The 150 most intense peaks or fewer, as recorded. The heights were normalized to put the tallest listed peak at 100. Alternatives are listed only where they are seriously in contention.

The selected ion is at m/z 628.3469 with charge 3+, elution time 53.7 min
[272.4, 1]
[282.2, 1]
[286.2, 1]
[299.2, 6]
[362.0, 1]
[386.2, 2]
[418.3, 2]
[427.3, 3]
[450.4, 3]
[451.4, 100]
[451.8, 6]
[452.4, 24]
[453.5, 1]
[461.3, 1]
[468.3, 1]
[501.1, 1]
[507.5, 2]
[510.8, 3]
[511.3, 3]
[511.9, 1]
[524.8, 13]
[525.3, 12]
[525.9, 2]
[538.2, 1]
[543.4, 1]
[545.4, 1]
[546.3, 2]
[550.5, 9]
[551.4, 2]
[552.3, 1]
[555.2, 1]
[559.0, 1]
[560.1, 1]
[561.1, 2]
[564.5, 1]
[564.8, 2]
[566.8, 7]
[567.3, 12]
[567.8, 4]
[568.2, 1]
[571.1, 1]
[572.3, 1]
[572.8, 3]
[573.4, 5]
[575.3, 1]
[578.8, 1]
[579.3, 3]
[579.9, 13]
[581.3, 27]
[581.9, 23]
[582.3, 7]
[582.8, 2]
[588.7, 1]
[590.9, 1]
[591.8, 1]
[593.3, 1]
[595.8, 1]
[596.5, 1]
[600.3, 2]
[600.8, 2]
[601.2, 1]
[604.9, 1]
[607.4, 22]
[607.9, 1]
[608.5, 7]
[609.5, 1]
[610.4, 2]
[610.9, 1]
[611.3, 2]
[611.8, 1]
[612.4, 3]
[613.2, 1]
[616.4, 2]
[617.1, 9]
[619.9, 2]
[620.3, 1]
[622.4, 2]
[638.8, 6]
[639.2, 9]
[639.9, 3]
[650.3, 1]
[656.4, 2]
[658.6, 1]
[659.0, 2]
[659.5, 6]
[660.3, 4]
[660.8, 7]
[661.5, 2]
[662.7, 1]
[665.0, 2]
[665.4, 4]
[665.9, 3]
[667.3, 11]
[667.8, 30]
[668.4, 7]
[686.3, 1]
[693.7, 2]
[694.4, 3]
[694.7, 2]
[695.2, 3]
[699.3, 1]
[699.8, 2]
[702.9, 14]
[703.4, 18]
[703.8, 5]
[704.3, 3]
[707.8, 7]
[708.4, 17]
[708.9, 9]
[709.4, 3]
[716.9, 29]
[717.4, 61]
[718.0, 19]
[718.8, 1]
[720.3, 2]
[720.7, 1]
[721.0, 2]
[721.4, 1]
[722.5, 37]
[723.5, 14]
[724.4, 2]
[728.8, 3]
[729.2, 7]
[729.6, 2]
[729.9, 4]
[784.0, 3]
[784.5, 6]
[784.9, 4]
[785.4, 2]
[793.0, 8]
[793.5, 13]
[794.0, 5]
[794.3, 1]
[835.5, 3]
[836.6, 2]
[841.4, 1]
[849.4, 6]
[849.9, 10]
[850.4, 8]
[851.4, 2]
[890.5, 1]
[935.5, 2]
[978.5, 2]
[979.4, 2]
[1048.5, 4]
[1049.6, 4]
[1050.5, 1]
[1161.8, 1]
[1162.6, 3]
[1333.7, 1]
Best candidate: NALQQENHIIDGVK(+304.21) 99%
Modified residues: a TMTpro tag on K14
Calculated mass: 1882.0233 Da
Protein match: SRA stem-loop-interacting RNA-binding protein, mitochondrial (SLIRP, Q9GZT3)
Position in protein: 75-88
Taxon: Homo sapiens
Neutral mass: 1882.019 Da
Peak identities:
b3: 299.2
b4: 427.3
y1: 451.4
b9^2+: 524.8
y2: 550.5
y2 13C: 551.4
b10^2+: 581.3
y3: 607.4
b11^2+: 639.2
y9^2+: 665.0
b12^2+: 667.8
b13^2+: 716.9
y4: 722.5
y4 13C: 723.5
y11^2+: 793.0
y5: 835.5
y5 13C: 836.6
y12^2+: 849.9
b9: 1048.5

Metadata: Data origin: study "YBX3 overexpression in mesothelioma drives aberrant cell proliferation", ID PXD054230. The sample was obtained from Homo sapiens. The digest was prepared with trypsin. MS/MS on Orbitrap Fusion Lumos, fragmentation by CID. Expect fragment mass errors of up to 0.5 m/z.